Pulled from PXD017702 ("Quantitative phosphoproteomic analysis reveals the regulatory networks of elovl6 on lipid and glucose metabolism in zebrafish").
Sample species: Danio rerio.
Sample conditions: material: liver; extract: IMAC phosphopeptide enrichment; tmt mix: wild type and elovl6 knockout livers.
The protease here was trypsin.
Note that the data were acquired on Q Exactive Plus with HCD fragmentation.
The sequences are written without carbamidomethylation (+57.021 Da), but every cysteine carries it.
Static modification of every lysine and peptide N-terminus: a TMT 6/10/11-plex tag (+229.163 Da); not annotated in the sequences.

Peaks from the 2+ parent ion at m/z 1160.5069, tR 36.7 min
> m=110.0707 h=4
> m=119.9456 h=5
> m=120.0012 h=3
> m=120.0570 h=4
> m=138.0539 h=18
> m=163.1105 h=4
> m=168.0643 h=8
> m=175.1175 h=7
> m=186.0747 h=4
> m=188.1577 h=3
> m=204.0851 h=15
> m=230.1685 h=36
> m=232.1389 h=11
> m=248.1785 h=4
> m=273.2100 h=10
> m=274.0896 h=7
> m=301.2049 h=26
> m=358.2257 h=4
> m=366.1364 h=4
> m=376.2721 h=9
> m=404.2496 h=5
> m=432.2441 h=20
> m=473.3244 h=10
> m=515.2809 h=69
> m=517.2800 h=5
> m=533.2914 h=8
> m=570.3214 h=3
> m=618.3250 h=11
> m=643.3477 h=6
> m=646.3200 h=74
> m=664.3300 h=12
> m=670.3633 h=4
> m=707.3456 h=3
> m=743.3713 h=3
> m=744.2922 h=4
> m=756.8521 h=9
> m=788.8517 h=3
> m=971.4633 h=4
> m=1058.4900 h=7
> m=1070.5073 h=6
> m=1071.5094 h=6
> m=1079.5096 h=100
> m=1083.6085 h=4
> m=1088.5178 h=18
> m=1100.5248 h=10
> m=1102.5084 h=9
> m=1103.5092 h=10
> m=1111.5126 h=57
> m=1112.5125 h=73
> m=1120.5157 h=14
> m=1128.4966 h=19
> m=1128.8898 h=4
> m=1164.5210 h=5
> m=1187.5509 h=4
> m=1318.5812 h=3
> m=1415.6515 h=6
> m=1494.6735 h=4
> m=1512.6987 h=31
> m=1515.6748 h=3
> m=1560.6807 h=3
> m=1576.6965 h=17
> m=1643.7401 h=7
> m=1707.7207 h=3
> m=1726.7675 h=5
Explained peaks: 175.1175 is y1, 707.3456 is y7, 1164.5210 is y12, 1576.6965 is y16, 788.8517 is y16²⁺, 1707.7207 is y17, 301.2049 is b1, 432.2441 is b2, 744.2922 is b4, 643.3477 is y7-CH4SO, 1100.5248 is y12-CH4SO, 1187.5509 is y13-CH4SO, 1415.6515 is y15-CH4SO, 1512.6987 is y16-CH4SO, 756.8521 is y16-CH4SO²⁺, 515.2809 is b3-H3PO4, 646.3200 is b4-H3PO4, 743.3713 is b5-H3PO4, 971.4633 is b7-H3PO4, 1058.4900 is b8-H3PO4, 1515.6748 is b13-H3PO4, 1643.7401 is b15-H3PO4, 273.2100 is a1, 404.2496 is a2, 1111.5126 is precursor-H3PO4²⁺, 1128.4966 is precursor-CH4SO²⁺, 230.1685 is intact tag
Ranked matches:
1. AMT(ph)MPPMSPSSGEAGGVTM(ox)R | near certain, 98%
PTMs: phosphorylation on T3 and oxidation on M19; Calculated mass: 2318.9972 Da; Precursor error: +0.9 ppm; Share of listed intensity explained: 52%; Bond coverage: 7 of 19; Species: Danio rerio; Precursor neutral mass: 2318.999 Da; Residues the ladder does not order: P5-S8, P9-E13, A14-M19